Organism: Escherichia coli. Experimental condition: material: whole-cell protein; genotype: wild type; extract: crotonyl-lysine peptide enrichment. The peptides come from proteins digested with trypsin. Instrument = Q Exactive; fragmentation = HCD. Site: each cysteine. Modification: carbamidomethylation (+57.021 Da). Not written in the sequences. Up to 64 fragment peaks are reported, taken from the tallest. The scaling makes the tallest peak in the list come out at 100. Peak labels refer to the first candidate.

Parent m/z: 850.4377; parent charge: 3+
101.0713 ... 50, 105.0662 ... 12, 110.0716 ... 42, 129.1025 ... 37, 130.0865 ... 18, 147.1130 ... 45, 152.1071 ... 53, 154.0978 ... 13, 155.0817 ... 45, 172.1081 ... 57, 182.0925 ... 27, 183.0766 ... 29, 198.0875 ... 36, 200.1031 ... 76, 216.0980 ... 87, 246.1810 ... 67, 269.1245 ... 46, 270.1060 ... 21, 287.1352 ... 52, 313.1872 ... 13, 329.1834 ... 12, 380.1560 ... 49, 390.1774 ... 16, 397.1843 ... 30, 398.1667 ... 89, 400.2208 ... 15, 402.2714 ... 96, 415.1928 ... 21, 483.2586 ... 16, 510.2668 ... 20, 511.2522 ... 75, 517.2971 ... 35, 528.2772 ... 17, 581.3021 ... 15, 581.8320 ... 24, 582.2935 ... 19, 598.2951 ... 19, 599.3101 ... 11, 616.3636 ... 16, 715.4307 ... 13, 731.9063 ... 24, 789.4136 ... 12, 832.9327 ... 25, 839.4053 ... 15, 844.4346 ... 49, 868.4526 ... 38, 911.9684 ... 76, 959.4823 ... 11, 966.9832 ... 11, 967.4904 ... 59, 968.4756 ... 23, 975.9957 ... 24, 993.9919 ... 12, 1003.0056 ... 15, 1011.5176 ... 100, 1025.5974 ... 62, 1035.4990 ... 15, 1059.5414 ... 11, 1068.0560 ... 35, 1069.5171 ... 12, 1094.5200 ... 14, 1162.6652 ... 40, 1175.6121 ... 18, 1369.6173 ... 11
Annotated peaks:
mz,ion
147.1130,y1
246.1810,y2
402.2714,y4
517.2971,y5
616.3636,y6
715.4307,y7
1025.5974,y10
1162.6652,y11
581.8320,y11^2+
731.9063,y14^2+
789.4136,y15^2+
832.9327,y16^2+
868.4526,y17^2+
911.9684,y18^2+
975.9957,y19^2+
1011.5176,y20^2+
1068.0560,y21^2+
1175.6121,y23^2+
200.1031,b2
287.1352,b3
415.1928,b4
528.2772,b5
599.3101,b6
129.1025,y1-H2O
130.0865,y1-NH3
966.9832,y19-H2O^2+
1003.0056,y20-NH3^2+
1059.5414,y21-NH3^2+
182.0925,b2-H2O
183.0766,b2-NH3
269.1245,b3-H2O
270.1060,b3-NH3
397.1843,b4-H2O
398.1667,b4-NH3
510.2668,b5-H2O
511.2522,b5-NH3
581.3021,b6-H2O
582.2935,b6-NH3
1094.5200,b22-NH3^2+
101.0713,a1
172.1081,a2
844.4346,precursor-H2O^3+
198.0875,int SQ-H2O
216.0980,int SQ
313.1872,int QLA
329.1834,int SQL
400.2208,int ASQL
110.0716,Imm-H
Assignment: QASQLAQSASDTAQHGGK[Crotonyl]VVDGVVK
Est. probability: 0.99
Modifications: crotonylation on K18 | Calculated monoisotopic mass: 2548.2881 Da | Mass error: +1.2 ppm | Matched intensity: 82% | Cleavages seen: 18 of 24 | Taxon: Escherichia coli | Neutral mass: 2548.291 Da | Order not fixed by the main ion series: Q1-A2, T12-Q14, G16-K18, G22-V23